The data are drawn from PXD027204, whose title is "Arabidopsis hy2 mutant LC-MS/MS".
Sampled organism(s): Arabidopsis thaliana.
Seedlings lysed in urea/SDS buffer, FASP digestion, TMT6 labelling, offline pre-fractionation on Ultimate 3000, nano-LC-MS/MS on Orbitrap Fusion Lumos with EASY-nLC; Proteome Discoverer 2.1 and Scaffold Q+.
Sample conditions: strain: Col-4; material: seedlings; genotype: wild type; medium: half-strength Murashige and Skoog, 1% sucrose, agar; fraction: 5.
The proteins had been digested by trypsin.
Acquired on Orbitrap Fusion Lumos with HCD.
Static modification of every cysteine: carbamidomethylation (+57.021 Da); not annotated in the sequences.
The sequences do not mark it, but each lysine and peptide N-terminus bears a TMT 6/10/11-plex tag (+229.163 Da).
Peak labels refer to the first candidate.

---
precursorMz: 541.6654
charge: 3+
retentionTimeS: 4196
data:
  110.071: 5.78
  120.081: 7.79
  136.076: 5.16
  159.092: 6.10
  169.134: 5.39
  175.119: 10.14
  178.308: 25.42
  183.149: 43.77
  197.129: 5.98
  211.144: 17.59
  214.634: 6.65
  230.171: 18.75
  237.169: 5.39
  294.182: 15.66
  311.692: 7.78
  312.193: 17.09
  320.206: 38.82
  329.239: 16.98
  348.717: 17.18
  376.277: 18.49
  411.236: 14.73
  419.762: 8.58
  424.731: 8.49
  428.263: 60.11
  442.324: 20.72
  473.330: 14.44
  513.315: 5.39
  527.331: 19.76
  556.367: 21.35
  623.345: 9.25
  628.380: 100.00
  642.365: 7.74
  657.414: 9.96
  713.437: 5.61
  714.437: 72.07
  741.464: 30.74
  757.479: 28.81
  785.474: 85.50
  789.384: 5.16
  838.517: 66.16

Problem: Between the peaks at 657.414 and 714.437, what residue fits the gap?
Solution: The interval measures 57.023 and matches glycine (G), residue mass 57.021.

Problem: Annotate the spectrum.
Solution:
175.119 → y1
428.263 → y4
214.634 → y4++
527.331 → y5
628.380 → y6
741.464 → y7
838.517 → y8
419.762 → y8++
329.239 → b1
442.324 → b2
556.367 → b3
657.414 → b4
714.437 → b5
785.474 → b6
411.236 → y4-NH3
757.479 → a6
169.134 → internal VP-CO
183.149 → internal PI-CO
197.129 → internal VP
211.144 → internal PI
294.182 → internal PIT-H2O
312.193 → internal PIT
230.171 → whole tag

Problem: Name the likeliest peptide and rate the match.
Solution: VLNTGAPITVPVGR
Confidence: near certain, 99%
Not ruled out: n/a

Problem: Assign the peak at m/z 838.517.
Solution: The peak at m/z 838.517 comes from y8, that is, the last 8 residues (PITVPVGR), charge 1+.